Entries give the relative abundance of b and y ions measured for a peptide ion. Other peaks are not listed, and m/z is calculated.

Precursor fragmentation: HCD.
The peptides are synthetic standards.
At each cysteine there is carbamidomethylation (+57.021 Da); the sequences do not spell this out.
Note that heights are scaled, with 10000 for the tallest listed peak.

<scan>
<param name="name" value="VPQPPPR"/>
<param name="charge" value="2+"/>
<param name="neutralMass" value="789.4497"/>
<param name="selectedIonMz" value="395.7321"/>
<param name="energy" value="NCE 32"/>
<mz>175.119 197.128 233.642 272.172 325.187 346.198 369.224 466.277 594.336 691.389</mz>
<i>300 600 700 400 200 800 1100 10000 1200 800</i>
<label>"y1" "b2" "y4++" "y2" "b3" "y6++" "y3" "y4" "y5" "y6"</label>
</scan>

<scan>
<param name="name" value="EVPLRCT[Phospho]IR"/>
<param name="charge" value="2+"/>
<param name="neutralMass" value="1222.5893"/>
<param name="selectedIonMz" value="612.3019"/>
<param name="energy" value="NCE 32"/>
<mz>175.119 229.118 288.203 498.246 547.781 595.356 995.486</mz>
<i>5298 1400 10000 7998 1200 2700 3301</i>
<label>"y1" "b2" "y2" "y7++" "y8++" "b5" "y7"</label>
</scan>

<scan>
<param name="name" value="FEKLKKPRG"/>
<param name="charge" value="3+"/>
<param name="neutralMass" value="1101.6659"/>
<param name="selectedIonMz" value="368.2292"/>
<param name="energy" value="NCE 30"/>
<mz>165.100 229.148 232.140 277.118 293.195 323.700 329.193 349.737 387.747 405.213 413.785 457.288 478.306 518.297 585.383 698.467</mz>
<i>400 200 300 900 600 200 10000 1200 500 200 5200 4500 7598 800 3501 3201</i>
<label>"y3++" "y4++" "y2" "b2" "y5++" "b5++" "y3" "y6++" "b6++" "b3" "y7++" "y4" "y8++" "b4" "y5" "y6"</label>
</scan>

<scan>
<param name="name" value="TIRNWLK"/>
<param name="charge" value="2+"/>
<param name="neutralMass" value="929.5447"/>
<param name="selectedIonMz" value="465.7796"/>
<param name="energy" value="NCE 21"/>
<mz>147.113 215.139 260.197 336.185 371.240 392.727 415.256 446.276 485.283 560.319 671.362 716.420 784.446</mz>
<i>5898 600 1100 1500 300 1000 300 200 400 300 3701 1000 10000</i>
<label>"y1" "b2" "y2" "b5++" "b3" "b6++" "y6++" "y3" "b4" "y4" "b5" "y5" "b6"</label>
</scan>

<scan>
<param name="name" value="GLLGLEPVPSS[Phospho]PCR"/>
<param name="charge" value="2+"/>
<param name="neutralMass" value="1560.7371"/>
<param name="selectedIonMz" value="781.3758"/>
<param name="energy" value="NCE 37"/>
<mz>171.113 175.119 284.197 341.218 432.202 454.302 583.345 783.286 979.407 1221.533 1278.555</mz>
<i>4800 2700 3201 5400 10000 1200 200 6299 6099 300 600</i>
<label>"b2" "y1" "b3" "b4" "y3" "b5" "b6" "y6" "y8" "y10" "y11"</label>
</scan>

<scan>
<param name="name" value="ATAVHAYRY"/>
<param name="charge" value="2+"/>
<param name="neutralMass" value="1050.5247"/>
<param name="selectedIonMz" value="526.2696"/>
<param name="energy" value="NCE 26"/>
<mz>173.092 182.081 244.129 338.182 343.198 355.174 404.709 435.733 440.227 480.257 490.751 501.246 551.294 572.283 709.342 714.357 808.410 879.447</mz>
<i>1000 500 1100 400 1300 5098 3000 1700 4800 1801 2600 1700 900 4900 10000 200 1600 2000</i>
<label>"b2" "y1" "b3" "y2" "b4" "y5++" "y6++" "b8++" "y7++" "b5" "y8++" "y3" "b6" "y4" "y5" "b7" "y6" "y7"</label>
</scan>

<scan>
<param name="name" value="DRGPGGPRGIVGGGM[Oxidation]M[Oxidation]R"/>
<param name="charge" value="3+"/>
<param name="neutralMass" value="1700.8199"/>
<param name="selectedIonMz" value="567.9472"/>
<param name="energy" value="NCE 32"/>
<mz>175.119 272.135 397.207 531.794 540.253 617.326 640.254 690.844 715.853</mz>
<i>10000 6665 10000 3333 3333 6665 6665 6665 6665</i>
<label>"y1" "b2" "b8++" "b11++" "b6" "b14++" "y6" "b15++" "y15++"</label>
</scan>

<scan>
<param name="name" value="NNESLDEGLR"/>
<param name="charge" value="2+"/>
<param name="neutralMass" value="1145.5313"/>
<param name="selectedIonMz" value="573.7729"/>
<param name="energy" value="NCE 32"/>
<mz>175.119 229.093 288.203 345.224 358.136 445.168 474.267 589.294 702.378 789.410 918.453 1032.496</mz>
<i>2200 2700 200 1801 1200 200 3301 4700 3401 10000 3601 300</i>
<label>"y1" "b2" "y2" "y3" "b3" "b4" "y4" "y5" "y6" "y7" "y8" "y9"</label>
</scan>